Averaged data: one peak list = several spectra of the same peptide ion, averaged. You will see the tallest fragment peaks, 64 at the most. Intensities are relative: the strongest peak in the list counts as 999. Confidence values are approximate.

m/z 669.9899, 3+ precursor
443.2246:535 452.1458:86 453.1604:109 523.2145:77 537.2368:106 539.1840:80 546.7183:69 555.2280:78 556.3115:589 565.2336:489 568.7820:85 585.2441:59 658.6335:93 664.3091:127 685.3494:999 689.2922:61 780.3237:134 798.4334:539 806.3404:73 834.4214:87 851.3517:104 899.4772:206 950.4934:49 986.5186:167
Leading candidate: YC[Carbamidomethyl]QISQAGNSTLELGPNR (almost certain)
Share of listed intensity explained: 83%; Backbone bonds with an ion: 10 of 17; Stretches of unproven order: Y1-Q3, S5-Q6, G8-N9, G15-R18
Fragment matches: y6 = 685.35 | y5 = 556.31 | y7 = 798.43 | y4 = 443.22 | b4 = 565.23 | y8 = 899.48 | y9 = 986.52 | b6 = 780.32 | p-NH3^3+ = 664.31 | a4 = 537.24 | b7 = 851.35 | y16-NH3^2+ = 834.42 | b3 = 452.15

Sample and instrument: Sample source (organism): Zea mays. Fragmentation used: CID.